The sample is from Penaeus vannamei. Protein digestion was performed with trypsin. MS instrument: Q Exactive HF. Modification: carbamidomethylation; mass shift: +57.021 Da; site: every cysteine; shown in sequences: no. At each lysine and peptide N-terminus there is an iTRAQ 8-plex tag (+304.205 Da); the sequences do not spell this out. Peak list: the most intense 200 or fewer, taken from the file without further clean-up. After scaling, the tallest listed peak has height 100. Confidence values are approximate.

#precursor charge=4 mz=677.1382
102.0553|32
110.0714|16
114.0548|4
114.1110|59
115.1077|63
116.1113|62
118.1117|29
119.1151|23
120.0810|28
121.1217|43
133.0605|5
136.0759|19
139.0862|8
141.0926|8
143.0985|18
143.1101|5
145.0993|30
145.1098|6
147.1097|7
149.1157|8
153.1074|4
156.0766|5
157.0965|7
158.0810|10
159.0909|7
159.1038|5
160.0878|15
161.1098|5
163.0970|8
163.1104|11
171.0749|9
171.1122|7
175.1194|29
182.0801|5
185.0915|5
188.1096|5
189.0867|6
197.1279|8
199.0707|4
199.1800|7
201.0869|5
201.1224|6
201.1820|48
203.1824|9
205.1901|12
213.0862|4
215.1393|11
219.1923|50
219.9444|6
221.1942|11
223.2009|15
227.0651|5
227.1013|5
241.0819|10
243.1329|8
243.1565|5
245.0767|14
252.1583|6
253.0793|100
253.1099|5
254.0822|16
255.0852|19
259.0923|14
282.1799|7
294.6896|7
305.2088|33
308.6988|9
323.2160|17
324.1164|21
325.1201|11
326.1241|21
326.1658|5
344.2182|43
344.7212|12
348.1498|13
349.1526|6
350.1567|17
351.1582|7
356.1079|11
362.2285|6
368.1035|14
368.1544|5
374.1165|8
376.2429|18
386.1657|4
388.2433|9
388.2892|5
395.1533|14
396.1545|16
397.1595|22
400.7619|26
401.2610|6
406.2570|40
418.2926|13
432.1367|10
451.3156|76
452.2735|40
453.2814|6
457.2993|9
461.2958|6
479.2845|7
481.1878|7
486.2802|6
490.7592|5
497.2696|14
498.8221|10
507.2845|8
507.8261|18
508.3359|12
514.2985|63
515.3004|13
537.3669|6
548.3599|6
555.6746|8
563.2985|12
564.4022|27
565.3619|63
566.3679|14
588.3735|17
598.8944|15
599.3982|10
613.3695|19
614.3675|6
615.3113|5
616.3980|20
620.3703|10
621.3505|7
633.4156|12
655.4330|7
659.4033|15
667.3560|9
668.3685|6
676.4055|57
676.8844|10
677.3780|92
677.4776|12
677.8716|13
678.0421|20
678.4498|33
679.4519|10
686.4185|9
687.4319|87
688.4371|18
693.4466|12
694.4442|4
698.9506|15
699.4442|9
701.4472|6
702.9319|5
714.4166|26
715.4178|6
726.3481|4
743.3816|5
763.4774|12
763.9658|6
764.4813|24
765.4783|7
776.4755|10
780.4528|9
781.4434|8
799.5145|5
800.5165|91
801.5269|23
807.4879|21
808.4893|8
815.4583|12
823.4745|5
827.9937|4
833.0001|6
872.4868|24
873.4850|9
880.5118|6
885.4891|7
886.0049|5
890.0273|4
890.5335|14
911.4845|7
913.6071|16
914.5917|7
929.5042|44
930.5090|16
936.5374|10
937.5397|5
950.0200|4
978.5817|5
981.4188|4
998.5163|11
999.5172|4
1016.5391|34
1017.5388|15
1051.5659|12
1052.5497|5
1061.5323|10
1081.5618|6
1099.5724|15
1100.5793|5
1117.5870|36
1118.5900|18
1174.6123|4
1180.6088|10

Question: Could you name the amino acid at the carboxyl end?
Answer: Lysine, symbol K.

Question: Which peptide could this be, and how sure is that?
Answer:
  FLIEEDEESLKAELK (99%)

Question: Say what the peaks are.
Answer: y_1 at 451.3156, y_2 at 564.4022, y_3 at 693.4466, y_4 at 764.4813, y_5++ at 598.8944, y_6++ at 655.4330, y_7++ at 698.9506, y_8++ at 763.4774, y_9++ at 827.9937, y_11++ at 950.0200, b_1 at 452.2735, b_2 at 565.3619, b_4 at 807.4879, b_5 at 936.5374, b_6 at 1051.5659, b_7 at 1180.6088, a_2 at 537.3669, immonium E at 102.0553, tag reporter at 114.1110, tag reporter at 115.1077, tag reporter at 116.1113, tag reporter at 118.1117, tag reporter at 119.1151, tag reporter at 121.1217, b_1 isotope at 453.2814, b_2 isotope at 566.3679, y_5++ isotope at 599.3982, y_3 isotope at 694.4442, y_4 isotope at 765.4783, b_4 isotope at 808.4893, b_5 isotope at 937.5397